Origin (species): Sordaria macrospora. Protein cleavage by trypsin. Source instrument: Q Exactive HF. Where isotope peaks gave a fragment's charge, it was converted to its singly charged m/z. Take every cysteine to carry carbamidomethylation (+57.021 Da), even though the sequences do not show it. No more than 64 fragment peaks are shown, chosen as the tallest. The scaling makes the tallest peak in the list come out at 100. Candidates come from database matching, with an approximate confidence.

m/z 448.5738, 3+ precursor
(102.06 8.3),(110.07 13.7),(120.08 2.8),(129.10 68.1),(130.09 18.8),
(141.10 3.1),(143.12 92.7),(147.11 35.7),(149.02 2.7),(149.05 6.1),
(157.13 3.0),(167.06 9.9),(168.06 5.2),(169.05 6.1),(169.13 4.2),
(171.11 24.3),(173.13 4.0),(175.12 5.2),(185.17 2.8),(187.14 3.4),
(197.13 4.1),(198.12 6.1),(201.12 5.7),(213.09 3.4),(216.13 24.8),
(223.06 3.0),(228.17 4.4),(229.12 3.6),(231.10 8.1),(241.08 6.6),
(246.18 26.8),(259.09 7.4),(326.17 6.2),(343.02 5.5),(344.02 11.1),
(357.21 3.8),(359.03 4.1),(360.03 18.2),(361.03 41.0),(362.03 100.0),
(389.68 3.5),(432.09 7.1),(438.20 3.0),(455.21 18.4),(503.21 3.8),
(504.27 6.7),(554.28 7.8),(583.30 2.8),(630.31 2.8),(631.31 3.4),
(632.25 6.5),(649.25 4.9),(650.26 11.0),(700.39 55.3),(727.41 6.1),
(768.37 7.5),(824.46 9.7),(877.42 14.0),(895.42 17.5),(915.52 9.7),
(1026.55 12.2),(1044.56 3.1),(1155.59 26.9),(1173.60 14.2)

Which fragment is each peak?
a2 143.12; y1-H2O 129.10; y6 700.39; y1 147.11; y10-H2O 1155.59; y2 246.18; b2 171.11; y1-NH3 130.09; int PVEE 455.21; y10 1173.60; y9-H2O 1026.55; y8 915.52; immonium E 102.06; int PVEEV 554.28; y4 504.27; int PVE 326.17; y2-H2O 228.17; y3-H2O 357.21; y9 1044.56

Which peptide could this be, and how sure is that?
AVEESKPVEEVK
How sure: 99%

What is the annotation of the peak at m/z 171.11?
Peak at m/z 171.11, assigned b2: the first 2 residues (AV), charge 1+.

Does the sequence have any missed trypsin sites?
Zero missed sites.

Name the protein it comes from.
Uncharacterized protein (SMACR_03978, A0A8S9A0S3), residues 727 to 738.